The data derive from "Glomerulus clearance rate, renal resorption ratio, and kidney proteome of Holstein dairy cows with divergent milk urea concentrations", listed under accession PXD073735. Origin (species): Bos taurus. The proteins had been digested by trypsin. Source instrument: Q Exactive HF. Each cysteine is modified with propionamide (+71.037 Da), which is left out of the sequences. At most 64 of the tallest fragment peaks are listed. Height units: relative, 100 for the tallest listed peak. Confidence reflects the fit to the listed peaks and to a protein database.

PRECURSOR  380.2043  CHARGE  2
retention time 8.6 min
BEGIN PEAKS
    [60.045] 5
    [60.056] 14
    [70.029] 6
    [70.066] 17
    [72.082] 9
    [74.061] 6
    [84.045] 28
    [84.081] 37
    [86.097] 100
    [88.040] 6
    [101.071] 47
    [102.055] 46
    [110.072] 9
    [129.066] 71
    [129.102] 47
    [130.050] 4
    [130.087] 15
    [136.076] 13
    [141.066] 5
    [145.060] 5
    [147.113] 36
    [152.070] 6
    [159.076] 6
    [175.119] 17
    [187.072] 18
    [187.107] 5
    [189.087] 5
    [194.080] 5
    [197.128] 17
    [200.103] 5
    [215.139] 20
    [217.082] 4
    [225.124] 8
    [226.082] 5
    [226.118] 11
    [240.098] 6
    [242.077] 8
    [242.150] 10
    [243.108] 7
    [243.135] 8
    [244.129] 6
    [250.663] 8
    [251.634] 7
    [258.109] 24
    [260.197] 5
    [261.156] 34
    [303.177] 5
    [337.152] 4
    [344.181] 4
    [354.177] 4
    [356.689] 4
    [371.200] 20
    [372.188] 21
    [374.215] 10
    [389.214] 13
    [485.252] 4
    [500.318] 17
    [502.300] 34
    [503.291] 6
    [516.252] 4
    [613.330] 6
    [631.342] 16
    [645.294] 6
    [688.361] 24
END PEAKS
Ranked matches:
1) AGEIQNK (0.99)
Modifications: none
Theoretical neutral mass: 758.3923 Da
Precursor error: +2.3 ppm
Cleavages seen: 6 of 6
Protein: Polymeric immunoglobulin receptor (PIGR, P81265)
Position in protein: 587-593
Explained peaks: 84.045 = imm E-H2O | 84.081 = imm K-NH3 | 86.097 = imm L/I | 101.071 = a2 | 102.055 = imm E | 129.066 = b2 | 129.102 = y1-H2O | 130.087 = y1-NH3 | 147.113 = y1 | 159.076 = GE-CO internal | 187.072 = GE internal | 215.139 = EI-CO internal | 225.124 = EI-H2O internal | 240.098 = b3-H2O | 242.150 = IQ internal | 243.108 = QN internal | 243.135 = EI internal | 244.129 = y2-NH3 | 258.109 = b3 | 261.156 = y2 | 372.188 = y3-NH3 | 389.214 = y3 | 502.300 = y4 | 613.330 = y5-H2O | 631.342 = y5 | 688.361 = y6